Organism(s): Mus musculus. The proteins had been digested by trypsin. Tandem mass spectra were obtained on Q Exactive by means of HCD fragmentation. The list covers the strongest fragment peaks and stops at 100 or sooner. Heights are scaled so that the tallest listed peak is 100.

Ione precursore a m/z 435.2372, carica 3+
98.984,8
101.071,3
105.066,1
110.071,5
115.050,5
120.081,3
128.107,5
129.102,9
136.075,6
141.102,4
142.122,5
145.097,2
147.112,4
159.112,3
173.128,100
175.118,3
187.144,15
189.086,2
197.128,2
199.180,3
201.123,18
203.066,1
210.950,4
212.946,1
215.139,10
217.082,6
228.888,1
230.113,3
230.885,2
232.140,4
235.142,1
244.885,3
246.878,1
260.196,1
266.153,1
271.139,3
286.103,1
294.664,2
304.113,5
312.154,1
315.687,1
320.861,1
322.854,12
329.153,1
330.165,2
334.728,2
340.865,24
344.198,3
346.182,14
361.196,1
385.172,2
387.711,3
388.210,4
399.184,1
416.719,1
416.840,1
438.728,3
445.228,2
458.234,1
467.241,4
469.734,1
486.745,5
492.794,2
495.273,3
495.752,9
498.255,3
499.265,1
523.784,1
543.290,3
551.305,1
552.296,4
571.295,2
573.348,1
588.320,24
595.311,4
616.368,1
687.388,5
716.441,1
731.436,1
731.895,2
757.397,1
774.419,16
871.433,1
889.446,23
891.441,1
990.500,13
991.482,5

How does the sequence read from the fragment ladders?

Precursor neutral mass is 1302.690 Da (m/z 435.2372, charge state 3+).

For the y series, read from the C-terminus and start from water plus a proton (19.018):
y1 175.118: +156.100 = R
y2 232.140: +57.022 = G
y3 346.182: +114.042 = N
y(n) 588.320: +242.138 = possibly E + L/I, or K + N (order not shown)
y(n) 687.388: +99.068 = V
y(n) 774.419: +87.031 = S
y(n) 889.446: +115.027 = D
y(n) 990.500: +101.054 = T
MH+ exceeds the last y ion by 313.20, corresponding to residues left unassigned

These singly charged ions give only part of the sequence: {313.20}TDSV{242.138}NGR.

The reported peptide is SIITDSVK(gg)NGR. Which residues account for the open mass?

SII weighs 313.200, for the gap of 313.20.
K(gg) weighs 242.138, for the gap of 242.138.
The peptide's calculated mass is 1302.689 Da.

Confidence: near certain
Ions assigned: a2 at 173.128; y4 at 588.320; y7 at 889.446; b2 at 201.123; y6 at 774.419; int IT-CO at 187.144; y3 at 346.182; y8 at 990.500; int IT at 215.139; y8^2+ at 495.752; int TD at 217.082; y5 at 687.388; y8-H2O^2+ at 486.745; int TDS at 304.113; y9^2+ at 552.296; y2 at 232.140; y1 at 175.118; y6^2+ at 387.711; y5^2+ at 344.198; y9-H2O^2+ at 543.290; int IT-H2O at 197.128; int TD-CO at 189.086; y7^2+ at 445.228; y4-NH3 at 571.295; int ITD at 330.165; y4^2+ at 294.664; int TDS-H2O at 286.103; y6-NH3 at 757.397; int DS at 203.066; int ITD-H2O at 312.154; y3-NH3 at 329.153; y7-H2O at 871.433